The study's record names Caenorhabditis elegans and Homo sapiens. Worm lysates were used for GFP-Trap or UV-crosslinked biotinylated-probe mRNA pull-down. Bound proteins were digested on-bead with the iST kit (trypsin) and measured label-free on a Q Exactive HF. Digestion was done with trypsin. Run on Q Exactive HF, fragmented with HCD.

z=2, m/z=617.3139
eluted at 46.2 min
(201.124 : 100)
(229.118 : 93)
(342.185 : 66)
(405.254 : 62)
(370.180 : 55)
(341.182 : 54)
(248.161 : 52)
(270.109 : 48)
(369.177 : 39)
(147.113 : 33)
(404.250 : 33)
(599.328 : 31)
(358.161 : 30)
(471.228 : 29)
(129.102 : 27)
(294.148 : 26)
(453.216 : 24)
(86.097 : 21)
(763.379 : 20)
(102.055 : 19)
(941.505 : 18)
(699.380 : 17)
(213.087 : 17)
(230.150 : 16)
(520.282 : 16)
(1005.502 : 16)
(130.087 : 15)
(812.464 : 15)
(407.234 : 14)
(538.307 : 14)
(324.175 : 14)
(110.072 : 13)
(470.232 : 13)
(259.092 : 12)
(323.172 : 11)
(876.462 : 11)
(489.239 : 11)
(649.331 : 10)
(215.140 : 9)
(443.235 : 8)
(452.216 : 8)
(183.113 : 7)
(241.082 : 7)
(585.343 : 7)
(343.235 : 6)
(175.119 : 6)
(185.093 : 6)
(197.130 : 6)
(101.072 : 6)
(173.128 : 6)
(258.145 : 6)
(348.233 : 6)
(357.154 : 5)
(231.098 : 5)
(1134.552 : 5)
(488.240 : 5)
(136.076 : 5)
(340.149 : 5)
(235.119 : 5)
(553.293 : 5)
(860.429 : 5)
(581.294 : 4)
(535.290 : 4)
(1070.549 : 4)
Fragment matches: 147.113 is y1 | 294.148 is y2 | 407.234 is y3 | 535.290 is y4 | 649.331 is y5 | 763.379 is y6 | 876.462 is y7 | 1005.502 is y8 | 1134.552 is y9 | 229.118 is b2 | 358.161 is b3 | 129.102 is y1-H2O | 130.087 is y1-NH3 | 230.150 is y2-CH4SO | 343.235 is y3-CH4SO | 699.380 is y6-CH4SO | 812.464 is y7-CH4SO | 941.505 is y8-CH4SO | 1070.549 is y9-CH4SO | 340.149 is b3-H2O | 201.124 is a2 | 357.154 is internal NNQ | 86.097 is imm(L/I) | 101.072 is imm(Q) | 102.055 is imm(E)
First choice: VEELNNQLM(+15.99)K
Confidence: 0.99
Modifications: oxidation on M9
Calculated monoisotopic mass: 1232.6071 Da
Matched intensity: 42%
Bonds covered: 9 of 9
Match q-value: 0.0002
From protein: Myosin-11 (nmy-1, Q20641)
Location: 1077-1086
Observed mass: 1232.613 Da
Residues the ladder does not order: none